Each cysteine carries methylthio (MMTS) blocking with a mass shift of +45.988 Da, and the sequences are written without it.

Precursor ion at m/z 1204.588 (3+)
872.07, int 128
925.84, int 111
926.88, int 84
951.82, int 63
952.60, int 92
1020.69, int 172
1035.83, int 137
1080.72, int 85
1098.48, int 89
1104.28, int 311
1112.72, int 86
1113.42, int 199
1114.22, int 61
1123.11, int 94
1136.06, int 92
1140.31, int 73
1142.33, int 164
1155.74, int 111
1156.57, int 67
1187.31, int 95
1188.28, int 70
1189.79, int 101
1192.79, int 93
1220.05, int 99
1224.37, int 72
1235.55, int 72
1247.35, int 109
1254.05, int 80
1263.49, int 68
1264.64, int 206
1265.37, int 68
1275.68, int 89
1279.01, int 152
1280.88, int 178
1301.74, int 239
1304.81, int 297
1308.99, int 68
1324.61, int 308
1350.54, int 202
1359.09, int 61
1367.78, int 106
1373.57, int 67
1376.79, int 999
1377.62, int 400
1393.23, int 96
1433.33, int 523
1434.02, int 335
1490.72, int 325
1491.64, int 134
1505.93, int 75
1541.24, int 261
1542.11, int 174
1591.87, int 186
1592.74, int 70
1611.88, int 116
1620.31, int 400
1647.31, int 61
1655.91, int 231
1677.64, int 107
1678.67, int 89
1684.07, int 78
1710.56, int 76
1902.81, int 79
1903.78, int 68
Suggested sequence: STIAGTTDLPCDITHHPKPTEDEIMFILNEVK [probable, 90%]
Mods: only the fixed ones; Cleavages seen: 14 of 31; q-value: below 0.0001; Protein: Glycerol-3-phosphate dehydrogenase (BEMITA_LOCUS6908, A0A9P0F3C6); Protein positions: 341-372
Peak annotations:
| m/z | ion |
|---|---|
| 951.82 | y16^2 |
| 1020.69 | y17^2 |
| 1104.28 | y29^3 |
| 1187.31 | y20-H2O^2 |
| 1235.55 | y10 |
| 1350.54 | y11 |
| 1376.79 | y23^2 |
| 1433.33 | y24^2 |
| 1490.72 | y25^2 |
| 1505.93 | b27^2 |
| 1541.24 | y26^2 |
| 1591.87 | y27^2 |
| 1620.31 | y28^2 |
| 1655.91 | y29^2 |
| 1677.64 | y14 |
| 1678.67 | y14 M+1 |
| 1684.07 | b30^2 |
| 1902.81 | y16 |
| 1903.78 | y16 M+1 |

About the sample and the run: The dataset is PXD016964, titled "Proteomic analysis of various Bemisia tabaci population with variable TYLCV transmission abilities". Species of origin: Bemisia tabaci. Adults ground in liquid nitrogen, TCA-acetone precipitation, urea solubilisation, DTT reduction, MMTS blocking, trypsin digestion, SPE desalting; nanoLC C18 on LTQ Orbitrap Velos, top-10 DDA, triplicate injections with blanks. Recorded for this sample: material: whole adult insects; medium: cotton seedlings. Digestion was done with trypsin. Spectra from LTQ Orbitrap Velos. Fragments were measured at unit resolution, so match them within 0.5 m/z.